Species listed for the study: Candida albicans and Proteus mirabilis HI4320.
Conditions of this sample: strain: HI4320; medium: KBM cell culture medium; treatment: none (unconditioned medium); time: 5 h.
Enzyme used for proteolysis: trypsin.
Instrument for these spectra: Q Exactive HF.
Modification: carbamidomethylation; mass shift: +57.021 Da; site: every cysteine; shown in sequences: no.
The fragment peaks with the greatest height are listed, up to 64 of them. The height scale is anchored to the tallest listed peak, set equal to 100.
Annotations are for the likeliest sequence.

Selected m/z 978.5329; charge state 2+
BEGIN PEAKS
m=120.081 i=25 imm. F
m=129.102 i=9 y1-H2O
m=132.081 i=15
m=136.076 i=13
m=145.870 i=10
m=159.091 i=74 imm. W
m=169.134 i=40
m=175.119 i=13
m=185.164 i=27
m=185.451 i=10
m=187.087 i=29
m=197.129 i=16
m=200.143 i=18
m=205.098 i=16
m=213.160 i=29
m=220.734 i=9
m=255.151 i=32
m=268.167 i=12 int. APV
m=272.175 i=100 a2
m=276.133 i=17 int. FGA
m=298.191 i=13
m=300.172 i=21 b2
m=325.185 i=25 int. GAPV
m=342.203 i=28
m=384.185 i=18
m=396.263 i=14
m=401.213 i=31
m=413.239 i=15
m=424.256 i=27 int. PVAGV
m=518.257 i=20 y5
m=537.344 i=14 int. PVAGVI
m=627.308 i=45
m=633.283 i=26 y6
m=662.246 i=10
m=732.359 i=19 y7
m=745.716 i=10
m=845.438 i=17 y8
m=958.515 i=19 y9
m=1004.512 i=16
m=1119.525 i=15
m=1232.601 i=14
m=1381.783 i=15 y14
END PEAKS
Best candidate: WIFGAPVAGVIIVDNGAEK
Confidence: 90%
Alternatives: none found
Modifications: none | Chemical formula: C92H142N22O25 | Calculated mass: 1955.0516 Da | Intensity explained: 47% | Bonds covered: 7 of 18 | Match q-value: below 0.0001 | From protein: Glutamate 5-kinase (proB, B4EUV0) | Position in protein: 268-286 | Observed mass: 1955.051 Da | Residues whose order the peaks leave open: W1-I2, F3-A5, P6-V10, N15-K19
Likely co-fragmented peptide: IVELAEALDTYIPEPER, charge 2, m/z 979.51; its peaks: y1 175.119, b2 213.160, b3 342.203, y3 401.213, y5 627.308, y8 1004.512